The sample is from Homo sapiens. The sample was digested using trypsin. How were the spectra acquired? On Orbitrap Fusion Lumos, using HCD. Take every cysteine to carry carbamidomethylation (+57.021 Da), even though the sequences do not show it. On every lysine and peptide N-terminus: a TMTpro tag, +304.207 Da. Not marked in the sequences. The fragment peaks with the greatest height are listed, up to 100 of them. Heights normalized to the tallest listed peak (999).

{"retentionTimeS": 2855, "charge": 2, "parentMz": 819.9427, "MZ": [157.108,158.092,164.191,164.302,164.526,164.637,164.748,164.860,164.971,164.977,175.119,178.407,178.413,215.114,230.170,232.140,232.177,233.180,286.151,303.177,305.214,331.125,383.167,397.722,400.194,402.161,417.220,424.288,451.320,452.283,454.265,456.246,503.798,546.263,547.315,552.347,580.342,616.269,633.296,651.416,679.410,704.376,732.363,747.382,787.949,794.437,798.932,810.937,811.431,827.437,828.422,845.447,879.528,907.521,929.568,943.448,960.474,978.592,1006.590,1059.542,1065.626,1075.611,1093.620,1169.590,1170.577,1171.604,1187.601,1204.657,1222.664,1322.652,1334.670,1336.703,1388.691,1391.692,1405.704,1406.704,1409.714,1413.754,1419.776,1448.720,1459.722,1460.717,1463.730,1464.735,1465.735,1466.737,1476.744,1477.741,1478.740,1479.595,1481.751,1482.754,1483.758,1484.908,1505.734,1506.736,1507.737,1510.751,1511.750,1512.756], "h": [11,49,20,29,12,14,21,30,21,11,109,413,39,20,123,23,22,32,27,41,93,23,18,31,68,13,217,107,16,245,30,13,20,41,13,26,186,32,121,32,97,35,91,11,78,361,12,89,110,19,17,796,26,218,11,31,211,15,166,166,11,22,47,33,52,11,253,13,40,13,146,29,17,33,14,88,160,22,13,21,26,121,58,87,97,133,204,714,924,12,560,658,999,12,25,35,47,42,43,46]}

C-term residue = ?
R, arginine.

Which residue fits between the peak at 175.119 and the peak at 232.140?
A gap of 57.021 fits glycine (G), residue mass 57.021.

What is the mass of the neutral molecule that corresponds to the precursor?
1637.871 Da, from (m/z − 1.00728) × 2.

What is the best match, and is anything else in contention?
FQVDLVSENAGR
P(correct): 0.99
Also possible: n/a

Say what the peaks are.
y8: 845.45
b4: 794.44
y11: 1187.60
b1: 452.28
b5: 907.52
y4: 417.22
y9: 960.47
b2: 580.34
y10: 1059.54
b6: 1006.59
y6: 633.30
precursor-NH3^2+: 811.43
y1: 175.12
a1: 424.29
b3: 679.41
whole tag: 305.21
y7: 732.36
precursor-H2O^2+: 810.94
y4-NH3: 400.19
y11-NH3: 1170.58
y1-NH3: 158.09
b7: 1093.62
y5: 546.26
y3: 303.18
b8: 1222.66
y11-H2O: 1169.59
a3: 651.42
y6-NH3: 616.27
y9-NH3: 943.45
b9: 1336.70
y3-NH3: 286.15
a5: 879.53
a2: 552.35
int. SEN: 331.13
y2: 232.14
b7-H2O: 1075.61
y2-NH3: 215.11
y8-H2O: 827.44
y8-NH3: 828.42
a6: 978.59
int. QVDL: 456.25
int. SENA: 402.16
b8-H2O: 1204.66
a7: 1065.63
y1-H2O: 157.11

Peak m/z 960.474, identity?
The ion observed at m/z 960.474 is y9. It represents the last 9 residues (DLVSENAGR), charge 1+.